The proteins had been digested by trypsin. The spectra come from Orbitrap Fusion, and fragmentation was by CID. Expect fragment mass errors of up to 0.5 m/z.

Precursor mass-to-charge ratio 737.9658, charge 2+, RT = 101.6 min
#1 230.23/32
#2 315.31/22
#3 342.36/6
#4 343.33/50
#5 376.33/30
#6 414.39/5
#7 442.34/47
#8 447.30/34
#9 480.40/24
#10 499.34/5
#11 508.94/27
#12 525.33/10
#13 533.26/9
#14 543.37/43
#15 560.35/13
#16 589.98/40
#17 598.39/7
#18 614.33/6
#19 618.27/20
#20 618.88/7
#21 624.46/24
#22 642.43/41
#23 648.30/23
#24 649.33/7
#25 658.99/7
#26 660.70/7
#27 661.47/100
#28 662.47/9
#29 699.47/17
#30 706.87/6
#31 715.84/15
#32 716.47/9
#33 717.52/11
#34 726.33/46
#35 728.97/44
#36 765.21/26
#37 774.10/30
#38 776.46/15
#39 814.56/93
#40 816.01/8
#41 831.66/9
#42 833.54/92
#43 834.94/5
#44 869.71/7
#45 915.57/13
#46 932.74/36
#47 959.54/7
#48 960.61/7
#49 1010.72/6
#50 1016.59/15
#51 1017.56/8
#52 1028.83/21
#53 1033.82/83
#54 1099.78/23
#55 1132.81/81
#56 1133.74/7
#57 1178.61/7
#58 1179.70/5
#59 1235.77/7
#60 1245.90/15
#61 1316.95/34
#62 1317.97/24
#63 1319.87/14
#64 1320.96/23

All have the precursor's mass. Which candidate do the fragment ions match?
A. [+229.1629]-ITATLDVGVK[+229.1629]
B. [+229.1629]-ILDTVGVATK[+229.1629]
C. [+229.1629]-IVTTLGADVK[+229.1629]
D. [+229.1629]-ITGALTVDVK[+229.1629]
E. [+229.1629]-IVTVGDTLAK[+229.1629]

Select E ([+229.1629]-IVTVGDTLAK[+229.1629]). Matches (b and y ions) = 7 for A, 4 for B, 12 for C, 5 for D and 18 for E.

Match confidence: 0.99
Labelled peaks: 315.31 = a1, 343.33 = b1, 376.33 = y1, 414.39 = a2, 442.34 = b2, 447.30 = y2, 525.33 = b3-H2O, 543.37 = b3, 560.35 = y3, 624.46 = b4-H2O, 642.43 = b4, 661.47 = y4, 662.47 = y4 iso1, 699.47 = b5, 728.97 = precursor-H2O++, 776.46 = y5, 814.56 = b6, 833.54 = y6, 915.57 = b7, 932.74 = y7, 1010.72 = b8-H2O, 1016.59 = y8-NH3, 1017.56 = y8-NH3 iso1, 1033.82 = y8, 1099.78 = b9, 1132.81 = y9, 1133.74 = y9 iso1